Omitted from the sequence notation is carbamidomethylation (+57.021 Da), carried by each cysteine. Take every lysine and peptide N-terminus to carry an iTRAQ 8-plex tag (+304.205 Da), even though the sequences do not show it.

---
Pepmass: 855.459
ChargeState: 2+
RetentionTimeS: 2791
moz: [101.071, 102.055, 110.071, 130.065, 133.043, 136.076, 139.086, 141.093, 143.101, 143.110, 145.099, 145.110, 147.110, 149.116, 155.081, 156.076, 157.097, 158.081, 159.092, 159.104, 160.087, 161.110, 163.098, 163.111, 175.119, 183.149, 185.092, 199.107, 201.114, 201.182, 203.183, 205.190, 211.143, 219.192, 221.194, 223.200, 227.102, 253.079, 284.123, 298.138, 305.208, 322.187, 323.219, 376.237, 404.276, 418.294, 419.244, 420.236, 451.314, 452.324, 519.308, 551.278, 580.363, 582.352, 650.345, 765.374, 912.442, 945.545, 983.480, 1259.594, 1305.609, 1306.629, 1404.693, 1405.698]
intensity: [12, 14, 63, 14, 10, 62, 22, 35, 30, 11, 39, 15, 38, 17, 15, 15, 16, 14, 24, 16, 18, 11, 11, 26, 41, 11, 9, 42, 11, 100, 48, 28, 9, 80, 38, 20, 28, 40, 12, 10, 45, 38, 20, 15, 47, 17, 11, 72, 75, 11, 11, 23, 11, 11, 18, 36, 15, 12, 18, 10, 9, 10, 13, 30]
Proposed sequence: DMVDFAFEK (confident)
Modified residues: only the fixed ones
Formula: C64[13C]14H120N16[15N]2O22S
Calculated mass: 1708.8956 Da
Share of listed intensity explained: 18%
Bonds covered: 8 of 8
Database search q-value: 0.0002
Protein: Putative DNA polymerase V-like (C7M84_002136, A0A3R7P9B7)
Identified fragments:
451.314 y1
580.363 y2
945.545 y5
420.236 b1
551.278 b2
650.345 b3
765.374 b4
912.442 b5
983.480 b6
1259.594 b8
102.055 imm. E

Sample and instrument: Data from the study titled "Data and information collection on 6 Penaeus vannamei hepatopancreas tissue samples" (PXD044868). The material is from Penaeus vannamei. Recorded for this sample: material: hepatopancreas; treatment: white spot syndrome virus infection; time: 12 h post infection. The proteins were cleaved with trypsin. The mass spectrometer was Q Exactive HF.